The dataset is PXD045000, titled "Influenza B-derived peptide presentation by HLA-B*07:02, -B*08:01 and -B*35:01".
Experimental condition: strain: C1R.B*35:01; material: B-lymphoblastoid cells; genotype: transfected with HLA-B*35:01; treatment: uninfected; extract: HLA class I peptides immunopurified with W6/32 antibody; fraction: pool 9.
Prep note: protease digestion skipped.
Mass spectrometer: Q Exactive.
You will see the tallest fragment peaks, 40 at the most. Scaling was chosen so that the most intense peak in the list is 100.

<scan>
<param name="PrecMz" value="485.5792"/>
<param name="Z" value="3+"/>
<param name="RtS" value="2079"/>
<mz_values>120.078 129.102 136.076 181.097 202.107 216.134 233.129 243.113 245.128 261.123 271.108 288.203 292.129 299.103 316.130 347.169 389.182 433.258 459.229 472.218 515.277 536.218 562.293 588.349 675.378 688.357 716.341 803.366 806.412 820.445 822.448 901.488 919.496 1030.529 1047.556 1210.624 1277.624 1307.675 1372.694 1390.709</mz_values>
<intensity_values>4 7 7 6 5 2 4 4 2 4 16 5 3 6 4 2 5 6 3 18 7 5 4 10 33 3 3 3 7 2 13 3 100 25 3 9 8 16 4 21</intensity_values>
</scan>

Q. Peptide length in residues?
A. Residue count: 12.

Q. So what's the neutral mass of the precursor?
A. A neutral mass of 1453.716 Da follows from (m/z − 1.00728) × 3.

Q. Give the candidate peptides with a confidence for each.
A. M(ox)PYQPFSKGDRL
Confidence in the match: high, 99%

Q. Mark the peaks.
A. 136.076 is imm. Y | 181.097 is b2-CH4SO | 216.134 is internal SK | 233.129 is internal PY-CO | 245.128 is internal PF | 261.123 is internal PY | 288.203 is y2 | 292.129 is internal YQ | 389.182 is internal PYQ | 472.218 is b4-CH4SO | 515.277 is y9-H2O++ | 536.218 is b4 | 588.349 is y5 | 675.378 is y6 | 716.341 is b6-CH4SO | 822.448 is y7 | 901.488 is y8-H2O | 919.496 is y8 | 1030.529 is y9-NH3 | 1047.556 is y9 | 1210.624 is y10 | 1307.675 is y11